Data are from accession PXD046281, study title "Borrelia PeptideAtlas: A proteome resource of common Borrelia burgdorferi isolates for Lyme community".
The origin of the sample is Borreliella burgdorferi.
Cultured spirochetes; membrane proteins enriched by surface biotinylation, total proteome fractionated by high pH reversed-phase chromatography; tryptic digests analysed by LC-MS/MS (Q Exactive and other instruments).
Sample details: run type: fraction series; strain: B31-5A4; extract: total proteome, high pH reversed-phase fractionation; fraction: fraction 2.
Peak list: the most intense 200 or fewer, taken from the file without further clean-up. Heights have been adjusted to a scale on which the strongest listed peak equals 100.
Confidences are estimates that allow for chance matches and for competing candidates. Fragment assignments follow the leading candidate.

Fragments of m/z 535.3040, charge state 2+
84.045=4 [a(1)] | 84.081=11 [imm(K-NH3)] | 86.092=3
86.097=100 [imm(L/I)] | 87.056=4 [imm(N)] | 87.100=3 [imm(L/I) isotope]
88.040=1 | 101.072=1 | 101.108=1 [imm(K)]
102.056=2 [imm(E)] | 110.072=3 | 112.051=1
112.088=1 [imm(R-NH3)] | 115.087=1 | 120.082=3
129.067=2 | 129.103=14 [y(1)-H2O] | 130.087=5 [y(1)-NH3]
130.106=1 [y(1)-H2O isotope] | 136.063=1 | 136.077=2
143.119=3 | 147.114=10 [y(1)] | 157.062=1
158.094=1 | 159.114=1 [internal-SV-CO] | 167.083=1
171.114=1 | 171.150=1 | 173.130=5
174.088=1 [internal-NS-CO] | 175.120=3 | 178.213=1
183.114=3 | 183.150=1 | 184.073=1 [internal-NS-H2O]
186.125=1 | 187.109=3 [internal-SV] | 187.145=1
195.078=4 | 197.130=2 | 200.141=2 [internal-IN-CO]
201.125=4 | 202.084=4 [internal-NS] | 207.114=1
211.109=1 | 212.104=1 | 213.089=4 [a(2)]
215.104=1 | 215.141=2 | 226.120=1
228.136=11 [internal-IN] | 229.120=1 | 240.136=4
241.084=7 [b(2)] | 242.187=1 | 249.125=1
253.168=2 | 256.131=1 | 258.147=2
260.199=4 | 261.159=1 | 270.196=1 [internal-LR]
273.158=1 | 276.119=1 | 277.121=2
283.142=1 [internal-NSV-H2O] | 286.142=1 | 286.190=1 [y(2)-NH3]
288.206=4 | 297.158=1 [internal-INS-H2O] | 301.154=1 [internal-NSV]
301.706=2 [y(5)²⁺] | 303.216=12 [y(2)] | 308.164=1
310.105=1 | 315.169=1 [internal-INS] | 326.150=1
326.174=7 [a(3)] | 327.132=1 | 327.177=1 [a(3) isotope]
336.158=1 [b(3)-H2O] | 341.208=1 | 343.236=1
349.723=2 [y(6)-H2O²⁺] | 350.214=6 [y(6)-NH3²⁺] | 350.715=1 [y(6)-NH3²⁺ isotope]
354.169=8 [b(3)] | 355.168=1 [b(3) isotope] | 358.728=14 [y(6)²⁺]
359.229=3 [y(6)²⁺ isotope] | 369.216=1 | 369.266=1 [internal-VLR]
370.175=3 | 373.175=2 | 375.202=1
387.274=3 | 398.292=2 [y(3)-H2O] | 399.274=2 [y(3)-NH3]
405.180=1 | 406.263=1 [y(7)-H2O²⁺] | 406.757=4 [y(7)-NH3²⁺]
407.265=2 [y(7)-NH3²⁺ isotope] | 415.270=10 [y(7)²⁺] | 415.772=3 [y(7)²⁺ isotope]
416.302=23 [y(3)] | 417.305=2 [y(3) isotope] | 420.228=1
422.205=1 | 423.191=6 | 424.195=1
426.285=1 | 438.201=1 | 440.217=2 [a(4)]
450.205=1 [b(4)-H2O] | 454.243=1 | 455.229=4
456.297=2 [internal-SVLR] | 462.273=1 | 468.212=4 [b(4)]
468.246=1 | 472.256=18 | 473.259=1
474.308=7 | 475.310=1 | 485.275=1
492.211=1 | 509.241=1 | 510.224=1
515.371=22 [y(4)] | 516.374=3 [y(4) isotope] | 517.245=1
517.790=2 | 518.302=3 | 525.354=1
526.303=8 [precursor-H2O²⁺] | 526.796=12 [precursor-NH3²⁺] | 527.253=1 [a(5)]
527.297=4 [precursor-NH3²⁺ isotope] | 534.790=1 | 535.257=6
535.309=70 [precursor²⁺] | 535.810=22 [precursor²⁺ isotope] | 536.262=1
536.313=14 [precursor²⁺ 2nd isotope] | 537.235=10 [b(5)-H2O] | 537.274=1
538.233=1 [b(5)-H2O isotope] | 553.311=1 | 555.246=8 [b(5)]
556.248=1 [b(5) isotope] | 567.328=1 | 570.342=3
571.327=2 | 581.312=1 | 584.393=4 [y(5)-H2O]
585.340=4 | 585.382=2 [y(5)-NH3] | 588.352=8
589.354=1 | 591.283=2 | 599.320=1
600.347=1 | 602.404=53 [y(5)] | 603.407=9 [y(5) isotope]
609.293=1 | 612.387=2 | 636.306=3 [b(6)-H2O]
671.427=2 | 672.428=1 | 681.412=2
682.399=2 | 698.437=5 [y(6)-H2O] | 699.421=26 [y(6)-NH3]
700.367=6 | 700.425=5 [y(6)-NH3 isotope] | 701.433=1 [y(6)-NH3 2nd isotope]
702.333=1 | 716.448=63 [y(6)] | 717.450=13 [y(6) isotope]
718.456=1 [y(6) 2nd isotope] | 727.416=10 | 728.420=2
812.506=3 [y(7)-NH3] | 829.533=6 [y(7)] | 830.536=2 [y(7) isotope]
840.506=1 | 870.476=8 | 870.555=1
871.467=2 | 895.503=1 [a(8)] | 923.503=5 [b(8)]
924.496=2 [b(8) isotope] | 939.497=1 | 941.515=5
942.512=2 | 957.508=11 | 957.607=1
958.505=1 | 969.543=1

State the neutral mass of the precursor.
1068.593 Da, the result of (m/z minus 1.00728) times 2.

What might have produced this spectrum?
(pyro)-EEINSVLRK
Conf.: 0.99

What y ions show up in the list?
y1, y2, y3, y4, y5, y6 and y7.

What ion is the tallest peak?
The ion at m/z 86.097 is imm(L/I), corresponding to the immonium ion of leucine or isoleucine.

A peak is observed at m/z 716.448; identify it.
m/z 716.448 = y(6); the last 6 residues (NSVLRK), charge 1+.